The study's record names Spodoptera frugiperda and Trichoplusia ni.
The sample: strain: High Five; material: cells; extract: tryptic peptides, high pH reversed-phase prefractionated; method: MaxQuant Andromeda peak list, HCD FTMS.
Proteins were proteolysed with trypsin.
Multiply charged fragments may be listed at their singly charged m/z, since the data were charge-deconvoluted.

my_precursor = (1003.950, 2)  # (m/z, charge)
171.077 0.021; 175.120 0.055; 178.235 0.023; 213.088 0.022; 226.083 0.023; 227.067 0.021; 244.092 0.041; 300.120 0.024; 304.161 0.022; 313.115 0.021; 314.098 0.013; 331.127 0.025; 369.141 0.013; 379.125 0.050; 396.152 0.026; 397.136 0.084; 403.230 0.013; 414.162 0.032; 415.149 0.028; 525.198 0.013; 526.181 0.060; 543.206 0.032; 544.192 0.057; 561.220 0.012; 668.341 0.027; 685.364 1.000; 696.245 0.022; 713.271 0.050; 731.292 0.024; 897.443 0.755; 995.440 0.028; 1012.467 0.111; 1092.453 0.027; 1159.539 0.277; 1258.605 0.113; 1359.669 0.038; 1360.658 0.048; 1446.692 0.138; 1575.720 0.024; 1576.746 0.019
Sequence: QDSTESTVFDPDPANVER - 99%
Modifications: none; Matched intensity: 87%; Bonds covered: 13 of 17; From protein: Sorting nexin-20 (LOC113493324, A0A7E5VFI4); Organism: Trichoplusia ni
Matched peaks: {"685.36": "y6", "897.44": "y8", "1159.54": "y10", "1446.69": "y13", "1258.61": "y11", "1012.47": "y9", "544.19": "b5-NH3", "175.12": "y1", "244.09": "b2", "1359.67": "y12", "414.16": "b4-H2O", "543.21": "b5-H2O", "995.44": "b9", "415.15": "b4-NH3", "668.34": "y6-NH3", "1092.45": "b10-H2O", "331.13": "b3", "731.29": "b7-H2O", "1575.72": "y14", "226.08": "b2-H2O", "304.16": "y2", "213.09": "int(DP)", "227.07": "b2-NH3", "313.12": "b3-H2O", "403.23": "y3", "314.10": "b3-NH3", "561.22": "b5"}